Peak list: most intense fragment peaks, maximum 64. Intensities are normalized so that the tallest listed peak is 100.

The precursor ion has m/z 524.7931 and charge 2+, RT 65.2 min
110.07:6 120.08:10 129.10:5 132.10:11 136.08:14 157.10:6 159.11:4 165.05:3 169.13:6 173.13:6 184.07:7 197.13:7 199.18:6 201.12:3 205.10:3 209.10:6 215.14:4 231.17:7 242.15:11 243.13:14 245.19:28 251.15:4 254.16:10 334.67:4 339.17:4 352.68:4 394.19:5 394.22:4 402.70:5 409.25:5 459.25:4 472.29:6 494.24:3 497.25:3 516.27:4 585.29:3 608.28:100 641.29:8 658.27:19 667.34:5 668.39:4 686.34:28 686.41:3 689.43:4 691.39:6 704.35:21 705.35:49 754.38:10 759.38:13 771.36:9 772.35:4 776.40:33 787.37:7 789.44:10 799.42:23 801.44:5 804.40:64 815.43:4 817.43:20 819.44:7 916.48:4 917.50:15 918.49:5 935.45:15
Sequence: LHDQNPVLL
P(correct): 99%
Formula: C47H77N13O14
Calculated monoisotopic mass: 1047.5713 Da
Share of listed intensity explained: 39%
Bonds covered: 5 of 8
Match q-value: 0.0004
Species: Homo sapiens
Precursor neutral mass: 1047.572 Da
Order not shown by the fragments: L1-H2, D3-Q4, P6-V7
Peak labels:
110.07 6 imm H
120.08 10 unknown
129.10 5 unknown
132.10 11 y1
136.08 14 unknown
157.10 6 unknown
159.11 4 unknown
165.05 3 unknown
169.13 6 internal PV-CO
173.13 6 unknown
184.07 7 unknown
197.13 7 internal PV
199.18 6 unknown
201.12 3 unknown
205.10 3 unknown
209.10 6 unknown
215.14 4 unknown
231.17 7 unknown
242.15 11 unknown
243.13 14 unknown
245.19 28 y2
251.15 4 b2
254.16 10 unknown
334.67 4 unknown
339.17 4 unknown
352.68 4 unknown
394.19 5 b7-NH3^2
394.22 4 unknown
402.70 5 b7^2
409.25 5 unknown
459.25 4 b8^2
472.29 6 unknown
494.24 3 b4
497.25 3 unknown
516.27 4 unknown
585.29 3 unknown
608.28 100 b5
641.29 8 unknown
658.27 19 unknown
667.34 5 unknown
668.39 4 unknown
686.34 28 unknown
686.41 3 unknown
689.43 4 unknown
691.39 6 unknown
704.35 21 unknown
705.35 49 unknown
754.38 10 unknown
759.38 13 unknown
771.36 9 unknown
772.35 4 unknown
776.40 33 a7
787.37 7 b7-NH3
789.44 10 unknown
799.42 23 unknown
801.44 5 unknown
804.40 64 b7
815.43 4 unknown
817.43 20 unknown
819.44 7 unknown
916.48 4 unknown
917.50 15 unknown
918.49 5 unknown
935.45 15 unknown

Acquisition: Sample source (organism): Homo sapiens. Which protease was used? None; the peptides were measured undigested. Measurements were performed with Orbitrap Ascend as the instrument.